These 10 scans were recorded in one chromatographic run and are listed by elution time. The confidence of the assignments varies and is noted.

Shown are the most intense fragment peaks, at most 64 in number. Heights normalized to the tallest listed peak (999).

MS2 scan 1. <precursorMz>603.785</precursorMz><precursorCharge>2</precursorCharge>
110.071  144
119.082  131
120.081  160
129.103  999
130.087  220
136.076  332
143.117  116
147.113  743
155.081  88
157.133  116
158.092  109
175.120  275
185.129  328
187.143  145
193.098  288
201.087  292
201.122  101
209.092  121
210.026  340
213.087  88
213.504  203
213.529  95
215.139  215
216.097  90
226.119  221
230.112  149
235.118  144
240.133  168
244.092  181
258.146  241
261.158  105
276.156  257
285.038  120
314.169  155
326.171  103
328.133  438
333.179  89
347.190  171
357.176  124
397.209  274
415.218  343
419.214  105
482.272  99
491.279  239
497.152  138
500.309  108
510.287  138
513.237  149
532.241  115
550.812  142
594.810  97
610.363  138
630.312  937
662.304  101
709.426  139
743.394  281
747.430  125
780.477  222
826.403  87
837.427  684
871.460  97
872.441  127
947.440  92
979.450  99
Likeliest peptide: GYNELPAEEGK
Reliability: highly likely
Intensity explained: 31%
Protein match: Calcium-transporting ATPase (atp2a1l, A0A2R8RK22)
Observed mass: 1205.555 Da
Specificity: one end was not made by the enzyme
Fragment matches:
110.071  144 (?)
119.082  131 (?)
120.081  160 (?)
129.103  999 (y1-H2O)
130.087  220 (y1-NH3)
136.076  332 (Imm-Y)
143.117  116 (?)
147.113  743 (y1)
155.081  88 (?)
157.133  116 (?)
158.092  109 (?)
175.120  275 (?)
185.129  328 (?)
187.143  145 (?)
193.098  288 (a2)
201.087  292 (?)
201.122  101 (?)
209.092  121 (?)
210.026  340 (?)
213.087  88 (?)
213.504  203 (?)
213.529  95 (?)
215.139  215 (?)
216.097  90 (?)
226.119  221 (?)
230.112  149 (?)
235.118  144 (?)
240.133  168 (?)
244.092  181 (?)
258.146  241 (?)
261.158  105 (?)
276.156  257 (?)
285.038  120 (?)
314.169  155 (?)
326.171  103 (?)
328.133  438 (?)
333.179  89 (y3)
347.190  171 (?)
357.176  124 (internal NEL)
397.209  274 (?)
415.218  343 (?)
419.214  105 (?)
482.272  99 (?)
491.279  239 (?)
497.152  138 (?)
500.309  108 (?)
510.287  138 (?)
513.237  149 (?)
532.241  115 (?)
550.812  142 (?)
594.810  97 (?)
610.363  138 (?)
630.312  937 (y6)
662.304  101 (?)
709.426  139 (?)
743.394  281 (y7)
747.430  125 (?)
780.477  222 (?)
826.403  87 (?)
837.427  684 (?)
871.460  97 (?)
872.441  127 (y8)
947.440  92 (?)
979.450  99 (?)

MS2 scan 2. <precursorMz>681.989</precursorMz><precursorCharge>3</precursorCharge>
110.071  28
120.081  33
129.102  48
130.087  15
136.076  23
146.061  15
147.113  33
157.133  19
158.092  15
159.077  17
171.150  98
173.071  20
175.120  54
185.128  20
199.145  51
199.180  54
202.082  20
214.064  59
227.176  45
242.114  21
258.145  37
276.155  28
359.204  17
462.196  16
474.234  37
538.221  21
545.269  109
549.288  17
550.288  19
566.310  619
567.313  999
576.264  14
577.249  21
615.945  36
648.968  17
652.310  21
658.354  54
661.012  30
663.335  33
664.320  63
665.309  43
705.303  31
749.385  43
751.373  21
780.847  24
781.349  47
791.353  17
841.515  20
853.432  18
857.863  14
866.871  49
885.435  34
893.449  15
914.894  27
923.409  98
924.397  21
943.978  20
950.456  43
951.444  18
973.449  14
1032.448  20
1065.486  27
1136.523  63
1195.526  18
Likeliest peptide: VVLGDHDIYNHEGREQY
Reliability: highly likely
Intensity explained: 16%
Protein match: pancreatic elastase (cela1.3, A0A8M9PRR3)
Observed mass: 2042.945 Da
Specificity: one end was not made by the enzyme
Fragment matches:
110.071  28 (Imm-H)
120.081  33 (?)
129.102  48 (?)
130.087  15 (?)
136.076  23 (Imm-Y)
146.061  15 (?)
147.113  33 (?)
157.133  19 (?)
158.092  15 (?)
159.077  17 (?)
171.150  98 (a2)
173.071  20 (?)
175.120  54 (?)
185.128  20 (?)
199.145  51 (b2)
199.180  54 (?)
202.082  20 (?)
214.064  59 (?)
227.176  45 (?)
242.114  21 (?)
258.145  37 (?)
276.155  28 (?)
359.204  17 (?)
462.196  16 (?)
474.234  37 (?)
538.221  21 (?)
545.269  109 (?)
549.288  17 (?)
550.288  19 (?)
566.310  619 (?)
567.313  999 (?)
576.264  14 (?)
577.249  21 (?)
615.945  36 (y15³⁺)
648.968  17 (y16³⁺)
652.310  21 (y5)
658.354  54 (?)
661.012  30 (?)
663.335  33 (?)
664.320  63 (?)
665.309  43 (?)
705.303  31 (?)
749.385  43 (?)
751.373  21 (?)
780.847  24 (y12²⁺)
781.349  47 (y6)
791.353  17 (?)
841.515  20 (?)
853.432  18 (?)
857.863  14 (y14-H2O²⁺)
866.871  49 (y14²⁺)
885.435  34 (?)
893.449  15 (?)
914.894  27 (y15-NH3²⁺)
923.409  98 (y15²⁺)
924.397  21 (?)
943.978  20 (?)
950.456  43 (?)
951.444  18 (?)
973.449  14 (?)
1032.448  20 (y8)
1065.486  27 (?)
1136.523  63 (?)
1195.526  18 (y9)

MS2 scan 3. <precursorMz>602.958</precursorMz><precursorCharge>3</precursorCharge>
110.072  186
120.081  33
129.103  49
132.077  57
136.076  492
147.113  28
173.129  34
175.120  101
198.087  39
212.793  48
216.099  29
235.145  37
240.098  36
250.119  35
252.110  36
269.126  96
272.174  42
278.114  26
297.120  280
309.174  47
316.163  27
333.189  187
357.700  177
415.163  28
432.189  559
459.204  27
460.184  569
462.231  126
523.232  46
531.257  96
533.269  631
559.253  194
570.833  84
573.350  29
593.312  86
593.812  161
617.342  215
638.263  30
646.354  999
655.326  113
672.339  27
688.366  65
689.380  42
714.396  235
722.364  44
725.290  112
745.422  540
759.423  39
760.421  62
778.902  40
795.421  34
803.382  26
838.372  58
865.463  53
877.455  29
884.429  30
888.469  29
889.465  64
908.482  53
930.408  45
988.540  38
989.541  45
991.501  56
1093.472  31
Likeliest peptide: (cam)-GC(cam)ADNKLNYPPFTPR
Reliability: less likely
Not ruled out: GC(cam)ADNK(cam)LNYPPFTPR (less likely); GC(cam)AD(cam)NKLNYPPFTPR (less likely)
These differ only in where the modification sits.
Observed mass: 1805.852 Da
Fragment matches under the best match:
110.072  186 (?)
120.081  33 (Imm-F)
129.103  49 (?)
132.077  57 (?)
136.076  492 (Imm-Y)
147.113  28 (?)
173.129  34 (?)
175.120  101 (y1)
198.087  39 (?)
212.793  48 (?)
216.099  29 (?)
235.145  37 (?)
240.098  36 (?)
250.119  35 (?)
252.110  36 (?)
269.126  96 (?)
272.174  42 (y2)
278.114  26 (?)
297.120  280 (?)
309.174  47 (y5²⁺)
316.163  27 (?)
333.189  187 (?)
357.700  177 (y6²⁺)
415.163  28 (?)
432.189  559 (?)
459.204  27 (?)
460.184  569 (?)
462.231  126 (?)
523.232  46 (?)
531.257  96 (?)
533.269  631 (?)
559.253  194 (?)
570.833  84 (?)
573.350  29 (?)
593.312  86 (?)
593.812  161 (?)
617.342  215 (y5)
638.263  30 (?)
646.354  999 (?)
655.326  113 (?)
672.339  27 (?)
688.366  65 (?)
689.380  42 (?)
714.396  235 (y6)
722.364  44 (?)
725.290  112 (?)
745.422  540 (?)
759.423  39 (?)
760.421  62 (?)
778.902  40 (?)
795.421  34 (?)
803.382  26 (?)
838.372  58 (?)
865.463  53 (?)
877.455  29 (y7)
884.429  30 (?)
888.469  29 (?)
889.465  64 (?)
908.482  53 (?)
930.408  45 (b8)
988.540  38 (?)
989.541  45 (?)
991.501  56 (y8)
1093.472  31 (b9)

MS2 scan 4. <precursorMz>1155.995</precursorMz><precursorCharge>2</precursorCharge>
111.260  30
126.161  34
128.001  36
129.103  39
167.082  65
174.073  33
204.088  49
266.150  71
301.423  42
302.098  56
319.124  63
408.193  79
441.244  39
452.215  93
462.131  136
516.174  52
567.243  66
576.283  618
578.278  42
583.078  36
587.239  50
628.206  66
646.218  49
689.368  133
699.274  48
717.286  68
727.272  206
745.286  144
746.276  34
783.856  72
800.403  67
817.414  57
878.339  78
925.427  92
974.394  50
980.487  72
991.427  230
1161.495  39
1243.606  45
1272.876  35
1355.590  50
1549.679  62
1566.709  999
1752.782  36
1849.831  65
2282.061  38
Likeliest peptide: ADDC(cam)PSVPNC(cam)SQYQLPAC(cam)TK
Reliability: almost certain
Intensity explained: 69%
Protein match: Si:dkey-203a12.4 (spink2.10, A0A0R4ITM8)
Observed mass: 2309.975 Da
Specificity: one end was not made by the enzyme
Fragment matches:
111.260  30 (?)
126.161  34 (?)
128.001  36 (?)
129.103  39 (y1-H2O)
167.082  65 (?)
174.073  33 (?)
204.088  49 (?)
266.150  71 (?)
301.423  42 (?)
302.098  56 (b3)
319.124  63 (?)
408.193  79 (y3)
441.244  39 (?)
452.215  93 (?)
462.131  136 (b4)
516.174  52 (?)
567.243  66 (?)
576.283  618 (y5)
578.278  42 (?)
583.078  36 (?)
587.239  50 (?)
628.206  66 (b6-H2O)
646.218  49 (b6)
689.368  133 (y6)
699.274  48 (?)
717.286  68 (a7)
727.272  206 (b7-H2O)
745.286  144 (b7)
746.276  34 (?)
783.856  72 (y13²⁺)
800.403  67 (y7-NH3)
817.414  57 (y7)
878.339  78 (?)
925.427  92 (y16²⁺)
974.394  50 (?)
980.487  72 (y8)
991.427  230 (?)
1161.495  39 (?)
1243.606  45 (?)
1272.876  35 (?)
1355.590  50 (y11)
1549.679  62 (y13-NH3)
1566.709  999 (y13)
1752.782  36 (y15)
1849.831  65 (y16)
2282.061  38 (?)

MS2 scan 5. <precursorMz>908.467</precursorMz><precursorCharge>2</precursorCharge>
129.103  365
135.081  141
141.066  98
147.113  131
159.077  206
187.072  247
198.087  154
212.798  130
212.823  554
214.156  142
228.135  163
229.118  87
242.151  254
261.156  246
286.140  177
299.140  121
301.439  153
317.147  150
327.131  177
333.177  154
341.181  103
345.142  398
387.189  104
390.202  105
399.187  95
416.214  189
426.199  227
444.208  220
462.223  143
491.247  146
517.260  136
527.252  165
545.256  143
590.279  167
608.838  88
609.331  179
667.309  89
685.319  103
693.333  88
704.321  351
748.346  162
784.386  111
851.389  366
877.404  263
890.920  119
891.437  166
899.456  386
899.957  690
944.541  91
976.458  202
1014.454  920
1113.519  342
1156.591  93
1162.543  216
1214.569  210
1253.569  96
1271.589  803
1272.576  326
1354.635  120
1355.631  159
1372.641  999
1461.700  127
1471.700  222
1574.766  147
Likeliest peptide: QLINK(cam)WVEEQTENK
Reliability: more likely than not
Observed mass: 1814.919 Da
Fragment matches:
129.103  365 (y1-H2O)
135.081  141 (?)
141.066  98 (?)
147.113  131 (y1)
159.077  206 (?)
187.072  247 (?)
198.087  154 (?)
212.798  130 (?)
212.823  554 (?)
214.156  142 (a2)
228.135  163 (?)
229.118  87 (?)
242.151  254 (b2)
261.156  246 (y2)
286.140  177 (?)
299.140  121 (?)
301.439  153 (?)
317.147  150 (?)
327.131  177 (internal TEN-H2O)
333.177  154 (?)
341.181  103 (?)
345.142  398 (internal TEN)
387.189  104 (?)
390.202  105 (y3)
399.187  95 (?)
416.214  189 (?)
426.199  227 (?)
444.208  220 (?)
462.223  143 (?)
491.247  146 (y4)
517.260  136 (?)
527.252  165 (?)
545.256  143 (?)
590.279  167 (?)
608.838  88 (?)
609.331  179 (?)
667.309  89 (?)
685.319  103 (?)
693.333  88 (?)
704.321  351 (?)
748.346  162 (y6)
784.386  111 (?)
851.389  366 (?)
877.404  263 (y7)
890.920  119 (?)
891.437  166 (?)
899.456  386 (p-H2O²⁺)
899.957  690 (p-NH3²⁺)
944.541  91 (?)
976.458  202 (y8)
1014.454  920 (?)
1113.519  342 (?)
1156.591  93 (?)
1162.543  216 (y9)
1214.569  210 (?)
1253.569  96 (?)
1271.589  803 (?)
1272.576  326 (?)
1354.635  120 (?)
1355.631  159 (?)
1372.641  999 (?)
1461.700  127 (y11)
1471.700  222 (?)
1574.766  147 (y12)

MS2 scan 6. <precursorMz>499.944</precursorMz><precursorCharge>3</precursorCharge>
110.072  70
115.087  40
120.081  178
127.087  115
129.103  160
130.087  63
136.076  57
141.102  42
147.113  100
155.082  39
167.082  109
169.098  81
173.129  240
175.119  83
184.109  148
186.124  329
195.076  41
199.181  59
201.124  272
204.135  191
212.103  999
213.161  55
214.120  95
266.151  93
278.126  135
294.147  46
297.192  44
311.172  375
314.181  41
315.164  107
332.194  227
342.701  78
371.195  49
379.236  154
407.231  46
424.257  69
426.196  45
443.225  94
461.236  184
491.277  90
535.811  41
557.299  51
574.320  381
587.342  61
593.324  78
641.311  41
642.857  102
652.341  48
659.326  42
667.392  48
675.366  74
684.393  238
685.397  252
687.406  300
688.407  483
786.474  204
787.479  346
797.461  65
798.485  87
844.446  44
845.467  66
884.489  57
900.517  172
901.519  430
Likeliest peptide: NVVDLIK(cam)GHGNFK
Reliability: less likely
Not ruled out: NVVDLIKGH(cam)GNFK (less likely)
These differ only in where the modification sits.
Observed mass: 1496.810 Da
Fragment matches under the best match:
110.072  70 (Imm-H)
115.087  40 (?)
120.081  178 (Imm-F)
127.087  115 (?)
129.103  160 (y1-H2O)
130.087  63 (y1-NH3)
136.076  57 (?)
141.102  42 (?)
147.113  100 (y1)
155.082  39 (?)
167.082  109 (?)
169.098  81 (?)
173.129  240 (?)
175.119  83 (?)
184.109  148 (?)
186.124  329 (a2)
195.076  41 (?)
199.181  59 (?)
201.124  272 (?)
204.135  191 (?)
212.103  999 (?)
213.161  55 (?)
214.120  95 (b2)
266.151  93 (?)
278.126  135 (?)
294.147  46 (?)
297.192  44 (?)
311.172  375 (?)
314.181  41 (?)
315.164  107 (?)
332.194  227 (?)
342.701  78 (?)
371.195  49 (?)
379.236  154 (?)
407.231  46 (?)
424.257  69 (?)
426.196  45 (?)
443.225  94 (?)
461.236  184 (?)
491.277  90 (?)
535.811  41 (y9²⁺)
557.299  51 (?)
574.320  381 (?)
587.342  61 (?)
593.324  78 (y10²⁺)
641.311  41 (?)
642.857  102 (y11²⁺)
652.341  48 (?)
659.326  42 (y6)
667.392  48 (?)
675.366  74 (?)
684.393  238 (?)
685.397  252 (?)
687.406  300 (?)
688.407  483 (?)
786.474  204 (?)
787.479  346 (?)
797.461  65 (?)
798.485  87 (?)
844.446  44 (y7)
845.467  66 (?)
884.489  57 (?)
900.517  172 (?)
901.519  430 (?)

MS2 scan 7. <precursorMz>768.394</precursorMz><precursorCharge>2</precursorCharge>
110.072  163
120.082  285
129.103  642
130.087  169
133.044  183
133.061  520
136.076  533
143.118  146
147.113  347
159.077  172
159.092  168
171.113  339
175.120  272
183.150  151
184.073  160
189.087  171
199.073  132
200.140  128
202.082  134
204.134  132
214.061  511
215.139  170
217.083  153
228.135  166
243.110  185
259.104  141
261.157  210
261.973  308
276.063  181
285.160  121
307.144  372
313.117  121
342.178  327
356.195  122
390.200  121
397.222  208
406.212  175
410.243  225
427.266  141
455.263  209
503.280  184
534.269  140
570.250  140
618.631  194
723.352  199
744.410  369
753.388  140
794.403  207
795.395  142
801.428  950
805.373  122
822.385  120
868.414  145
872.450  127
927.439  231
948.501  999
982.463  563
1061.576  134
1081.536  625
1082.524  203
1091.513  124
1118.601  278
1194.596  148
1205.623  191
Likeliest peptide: VAGNIVNDINEHLQ
Reliability: almost certain
Intensity explained: 23%
Protein match: Si:ch211-288g17.4 (si:ch211-288g17.4, F6NMD4)
Observed mass: 1534.773 Da
Specificity: one end was not made by the enzyme
Fragment matches:
110.072  163 (Imm-H)
120.082  285 (?)
129.103  642 (?)
130.087  169 (?)
133.044  183 (?)
133.061  520 (?)
136.076  533 (?)
143.118  146 (a2)
147.113  347 (?)
159.077  172 (?)
159.092  168 (?)
171.113  339 (b2)
175.120  272 (?)
183.150  151 (?)
184.073  160 (?)
189.087  171 (?)
199.073  132 (?)
200.140  128 (a3)
202.082  134 (?)
204.134  132 (?)
214.061  511 (?)
215.139  170 (?)
217.083  153 (?)
228.135  166 (b3)
243.110  185 (internal AGN)
259.104  141 (?)
261.157  210 (?)
261.973  308 (?)
276.063  181 (?)
285.160  121 (?)
307.144  372 (?)
313.117  121 (?)
342.178  327 (b4)
356.195  122 (internal AGNI)
390.200  121 (?)
397.222  208 (y3)
406.212  175 (?)
410.243  225 (?)
427.266  141 (a5)
455.263  209 (b5)
503.280  184 (?)
534.269  140 (?)
570.250  140 (?)
618.631  194 (?)
723.352  199 (?)
744.410  369 (?)
753.388  140 (y6)
794.403  207 (?)
795.395  142 (?)
801.428  950 (?)
805.373  122 (?)
822.385  120 (?)
868.414  145 (y7)
872.450  127 (?)
927.439  231 (?)
948.501  999 (?)
982.463  563 (y8)
1061.576  134 (?)
1081.536  625 (y9)
1082.524  203 (?)
1091.513  124 (?)
1118.601  278 (?)
1194.596  148 (?)
1205.623  191 (?)

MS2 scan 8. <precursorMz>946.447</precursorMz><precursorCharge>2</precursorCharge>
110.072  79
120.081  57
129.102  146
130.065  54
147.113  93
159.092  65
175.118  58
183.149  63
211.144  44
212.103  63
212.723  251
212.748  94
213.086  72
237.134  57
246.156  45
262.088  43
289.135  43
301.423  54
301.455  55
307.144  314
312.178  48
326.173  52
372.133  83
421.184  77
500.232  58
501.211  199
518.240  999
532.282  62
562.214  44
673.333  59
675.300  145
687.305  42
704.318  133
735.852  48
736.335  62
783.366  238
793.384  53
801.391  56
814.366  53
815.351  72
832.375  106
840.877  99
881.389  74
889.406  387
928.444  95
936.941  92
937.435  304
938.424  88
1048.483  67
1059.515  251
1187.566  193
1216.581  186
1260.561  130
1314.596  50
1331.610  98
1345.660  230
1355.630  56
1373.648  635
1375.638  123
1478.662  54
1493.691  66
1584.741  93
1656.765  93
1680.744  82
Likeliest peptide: LPDSFDLRDQWPNC(cam)K with an M+1 precursor
Reliability: almost certain
Intensity explained: 76%
Protein match: Cathepsin B (ctsbb, A4FUN3)
Observed mass: 1890.879 Da (M+1 peak)
Fragment matches:
110.072  79 (?)
120.081  57 (Imm-F)
129.102  146 (y1-H2O)
130.065  54 (?)
147.113  93 (y1)
159.092  65 (Imm-W)
175.118  58 (?)
183.149  63 (a2)
211.144  44 (b2)
212.103  63 (internal PN)
212.723  251 (?)
212.748  94 (?)
213.086  72 (internal PD)
237.134  57 (?)
246.156  45 (?)
262.088  43 (?)
289.135  43 (y2-H2O)
301.423  54 (?)
301.455  55 (?)
307.144  314 (y2)
312.178  48 (?)
326.173  52 (b3)
372.133  83 (internal PNC(cam))
421.184  77 (y3)
500.232  58 (y4-H2O)
501.211  199 (y4-NH3)
518.240  999 (y4)
532.282  62 (?)
562.214  44 (internal PDSFD)
673.333  59 (?)
675.300  145 (b6)
687.305  42 (y5-NH3)
704.318  133 (y5)
735.852  48 (b12²⁺)
736.335  62 (?)
783.366  238 (y12²⁺)
793.384  53 (?)
801.391  56 (?)
814.366  53 (?)
815.351  72 (y6-NH3)
832.375  106 (y6)
840.877  99 (y13²⁺)
881.389  74 (?)
889.406  387 (y14²⁺)
928.444  95 (?)
936.941  92 (p-H2O²⁺)
937.435  304 (p-NH3²⁺)
938.424  88 (?)
1048.483  67 (?)
1059.515  251 (b9)
1187.566  193 (b10)
1216.581  186 (y9)
1260.561  130 (?)
1314.596  50 (y10-NH3)
1331.610  98 (y10)
1345.660  230 (a11)
1355.630  56 (b11-H2O)
1373.648  635 (b11)
1375.638  123 (?)
1478.662  54 (y11)
1493.691  66 (?)
1584.741  93 (b13)
1656.765  93 (?)
1680.744  82 (y13)

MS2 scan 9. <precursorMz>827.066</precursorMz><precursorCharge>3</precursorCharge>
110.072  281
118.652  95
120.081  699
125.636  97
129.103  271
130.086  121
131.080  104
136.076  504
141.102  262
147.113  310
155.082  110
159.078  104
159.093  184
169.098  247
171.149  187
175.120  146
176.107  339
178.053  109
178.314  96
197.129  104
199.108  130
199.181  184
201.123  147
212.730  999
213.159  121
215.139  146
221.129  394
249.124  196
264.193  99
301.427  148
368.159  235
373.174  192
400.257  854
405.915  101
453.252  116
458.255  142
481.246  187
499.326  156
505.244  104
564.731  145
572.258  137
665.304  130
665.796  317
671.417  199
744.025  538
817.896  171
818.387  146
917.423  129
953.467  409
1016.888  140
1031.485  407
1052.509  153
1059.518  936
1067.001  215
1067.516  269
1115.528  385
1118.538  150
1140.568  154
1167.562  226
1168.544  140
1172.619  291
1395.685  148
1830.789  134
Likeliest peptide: FTPASC(cam)AAFSEHLEC(cam)VTAVPGVK with an M+1 precursor
Reliability: highly likely
Intensity explained: 35%
Protein match: Attractin (atrn, A0AB13A8Y1)
Observed mass: 2478.176 Da (M+1 peak)
Fragment matches:
110.072  281 (Imm-H)
118.652  95 (?)
120.081  699 (Imm-F)
125.636  97 (?)
129.103  271 (y1-H2O)
130.086  121 (y1-NH3)
131.080  104 (?)
136.076  504 (?)
141.102  262 (?)
147.113  310 (y1)
155.082  110 (?)
159.078  104 (?)
159.093  184 (?)
169.098  247 (?)
171.149  187 (?)
175.120  146 (?)
176.107  339 (?)
178.053  109 (?)
178.314  96 (?)
197.129  104 (?)
199.108  130 (?)
199.181  184 (?)
201.123  147 (?)
212.730  999 (?)
213.159  121 (?)
215.139  146 (?)
221.129  394 (a2)
249.124  196 (b2)
264.193  99 (?)
301.427  148 (?)
368.159  235 (?)
373.174  192 (?)
400.257  854 (y4)
405.915  101 (?)
453.252  116 (?)
458.255  142 (?)
481.246  187 (?)
499.326  156 (y5)
505.244  104 (?)
564.731  145 (?)
572.258  137 (?)
665.304  130 (?)
665.796  317 (?)
671.417  199 (y7)
744.025  538 (y21³⁺)
817.896  171 (?)
818.387  146 (?)
917.423  129 (?)
953.467  409 (?)
1016.888  140 (?)
1031.485  407 (y19²⁺)
1052.509  153 (?)
1059.518  936 (?)
1067.001  215 (y20²⁺)
1067.516  269 (?)
1115.528  385 (y21²⁺)
1118.538  150 (?)
1140.568  154 (?)
1167.562  226 (?)
1168.544  140 (?)
1172.619  291 (y11)
1395.685  148 (?)
1830.789  134 (?)

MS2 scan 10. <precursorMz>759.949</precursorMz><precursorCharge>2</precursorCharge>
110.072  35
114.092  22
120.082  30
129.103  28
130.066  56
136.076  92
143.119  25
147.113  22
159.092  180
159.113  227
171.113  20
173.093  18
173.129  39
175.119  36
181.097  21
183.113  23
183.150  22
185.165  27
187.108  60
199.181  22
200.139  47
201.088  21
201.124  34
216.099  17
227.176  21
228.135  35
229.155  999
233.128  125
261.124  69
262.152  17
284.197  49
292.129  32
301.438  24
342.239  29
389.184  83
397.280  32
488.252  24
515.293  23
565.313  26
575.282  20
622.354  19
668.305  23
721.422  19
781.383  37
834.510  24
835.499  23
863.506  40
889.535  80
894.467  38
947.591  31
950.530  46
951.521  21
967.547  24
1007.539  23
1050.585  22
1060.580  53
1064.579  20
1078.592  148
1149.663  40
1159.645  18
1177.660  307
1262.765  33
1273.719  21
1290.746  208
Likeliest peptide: GLILLTDHSQVIPL
Reliability: almost certain
Intensity explained: 55%
Protein match: Microsomal triglyceride transfer protein large subunit (mttp, A0A0R4IVV0)
Observed mass: 1517.883 Da
Specificity: one end was not made by the enzyme
Fragment matches:
110.072  35 (Imm-H)
114.092  22 (y1-H2O)
120.082  30 (?)
129.103  28 (?)
130.066  56 (?)
136.076  92 (?)
143.119  25 (a2)
147.113  22 (?)
159.092  180 (?)
159.113  227 (?)
171.113  20 (b2)
173.093  18 (?)
173.129  39 (?)
175.119  36 (?)
181.097  21 (?)
183.113  23 (?)
183.150  22 (?)
185.165  27 (?)
187.108  60 (?)
199.181  22 (internal LI-CO)
200.139  47 (internal QV-CO)
201.088  21 (?)
201.124  34 (?)
216.099  17 (internal SQ)
227.176  21 (internal LI)
228.135  35 (internal QV)
229.155  999 (y2)
233.128  125 (?)
261.124  69 (?)
262.152  17 (?)
284.197  49 (b3)
292.129  32 (?)
301.438  24 (?)
342.239  29 (y3)
389.184  83 (?)
397.280  32 (b4)
488.252  24 (?)
515.293  23 (?)
565.313  26 (?)
575.282  20 (?)
622.354  19 (?)
668.305  23 (?)
721.422  19 (?)
781.383  37 (?)
834.510  24 (?)
835.499  23 (?)
863.506  40 (b8)
889.535  80 (?)
894.467  38 (?)
947.591  31 (?)
950.530  46 (b9)
951.521  21 (?)
967.547  24 (?)
1007.539  23 (?)
1050.585  22 (?)
1060.580  53 (b10-H2O)
1064.579  20 (?)
1078.592  148 (b10)
1149.663  40 (a11)
1159.645  18 (b11-H2O)
1177.660  307 (b11)
1262.765  33 (?)
1273.719  21 (b12-NH3)
1290.746  208 (b12)

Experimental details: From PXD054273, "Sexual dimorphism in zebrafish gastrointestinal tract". The sample comes from Danio rerio. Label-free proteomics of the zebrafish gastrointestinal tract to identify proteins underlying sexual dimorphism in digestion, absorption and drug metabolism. Sample details: material: gastrointestinal tract. Digestion was done with trypsin. The instrument was Q Exactive HF, and the fragmentation method was HCD.